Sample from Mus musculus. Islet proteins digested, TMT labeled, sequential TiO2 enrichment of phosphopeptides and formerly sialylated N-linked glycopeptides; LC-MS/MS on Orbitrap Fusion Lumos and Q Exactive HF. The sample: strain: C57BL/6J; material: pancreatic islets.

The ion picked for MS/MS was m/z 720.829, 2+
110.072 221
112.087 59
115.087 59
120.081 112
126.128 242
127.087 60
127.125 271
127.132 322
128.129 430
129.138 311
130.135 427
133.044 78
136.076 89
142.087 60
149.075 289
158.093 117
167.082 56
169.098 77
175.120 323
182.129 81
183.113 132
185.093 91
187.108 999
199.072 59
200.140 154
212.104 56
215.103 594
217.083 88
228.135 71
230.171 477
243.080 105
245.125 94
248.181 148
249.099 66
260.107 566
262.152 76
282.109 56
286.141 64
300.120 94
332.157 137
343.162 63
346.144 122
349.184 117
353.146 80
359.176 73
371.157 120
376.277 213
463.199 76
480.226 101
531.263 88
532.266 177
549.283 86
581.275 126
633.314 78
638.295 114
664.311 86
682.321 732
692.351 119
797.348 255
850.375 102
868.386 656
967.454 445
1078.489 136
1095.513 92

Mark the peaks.
175.120 [y1] | 262.152 [y2] | 349.184 [y3] | 480.226 [y4] | 581.275 [y5] | 682.321 [y6] | 797.348 [y7] | 868.386 [y8] | 967.454 [y9] | 1095.513 [y10] | 215.103 [b2] | 346.144 [b3] | 158.093 [y1-NH3] | 245.125 [y2-NH3] | 332.157 [y3-NH3] | 463.199 [y4-NH3] | 664.311 [y6-H2O] | 850.375 [y8-H2O] | 1078.489 [y10-NH3] | 187.108 [a2] | 199.072 [int. N[Deamidated]T-H2O] | 200.140 [int. QV-CO] | 217.083 [int. N[Deamidated]T] | 228.135 [int. QV] | 260.107 [int. MQ] | 286.141 [int. VAN[Deamidated]] | 359.176 [int. VMQ] | 112.087 [imm R-NH3]

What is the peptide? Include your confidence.
DVMQVAN[Deamidated]TTMSSR [firm, 99%]

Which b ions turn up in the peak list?
b2 and b3.

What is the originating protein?
Insulin-like growth factor 1 receptor (Igf1r, Q60751), residues 742 to 754.